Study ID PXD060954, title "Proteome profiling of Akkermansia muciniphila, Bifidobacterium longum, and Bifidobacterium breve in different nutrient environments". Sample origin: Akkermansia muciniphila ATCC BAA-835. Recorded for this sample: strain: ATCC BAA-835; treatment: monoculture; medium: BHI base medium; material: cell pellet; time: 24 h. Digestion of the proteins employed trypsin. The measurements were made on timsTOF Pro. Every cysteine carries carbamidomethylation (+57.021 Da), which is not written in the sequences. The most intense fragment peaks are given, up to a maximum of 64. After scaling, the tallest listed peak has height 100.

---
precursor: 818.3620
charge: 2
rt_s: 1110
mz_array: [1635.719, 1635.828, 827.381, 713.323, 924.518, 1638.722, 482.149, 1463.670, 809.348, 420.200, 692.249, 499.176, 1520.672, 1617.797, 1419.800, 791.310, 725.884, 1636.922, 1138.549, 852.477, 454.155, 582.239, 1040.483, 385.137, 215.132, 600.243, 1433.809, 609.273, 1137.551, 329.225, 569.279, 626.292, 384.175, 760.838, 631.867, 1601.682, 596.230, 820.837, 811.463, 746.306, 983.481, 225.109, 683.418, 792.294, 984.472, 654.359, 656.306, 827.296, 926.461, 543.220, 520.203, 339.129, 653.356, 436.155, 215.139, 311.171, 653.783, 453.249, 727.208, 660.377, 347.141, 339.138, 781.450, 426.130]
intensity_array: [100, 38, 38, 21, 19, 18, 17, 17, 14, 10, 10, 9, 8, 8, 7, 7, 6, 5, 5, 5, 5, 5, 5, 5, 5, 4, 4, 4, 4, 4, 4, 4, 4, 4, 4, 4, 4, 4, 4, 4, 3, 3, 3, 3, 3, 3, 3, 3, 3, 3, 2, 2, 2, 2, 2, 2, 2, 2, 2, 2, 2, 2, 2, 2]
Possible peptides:
  N[+0.9840]GPDNPGGVPFYGMGR, 98%
PTMs: deamidation on N1 | Molecular formula: C71H102N20O23S | Monoisotopic mass: 1634.7147 Da | Mass error: -3.2 ppm | Explained intensity: 51% | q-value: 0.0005 | Species: Akkermansia muciniphila | Neutral mass: 1634.709 Da | Order taken from the database: P3-D4, P10-Y12, G13-R16
Annotation: 311.171 = int PGGV; 385.137 = b4+; 420.200 = y4+; 482.149 = b5-NH3+; 499.176 = b5+; 569.279 = y11++; 596.230 = b6+; 626.292 = y12++; 760.838 = y15++; 809.348 = b9+; 827.381 = y7+; 926.461 = y8+; 983.481 = y9+; 1040.483 = y10+; 1137.551 = y11+; 1138.549 = y11+ isotope; 1463.670 = y14+; 1520.672 = y15+; 1635.719 = p+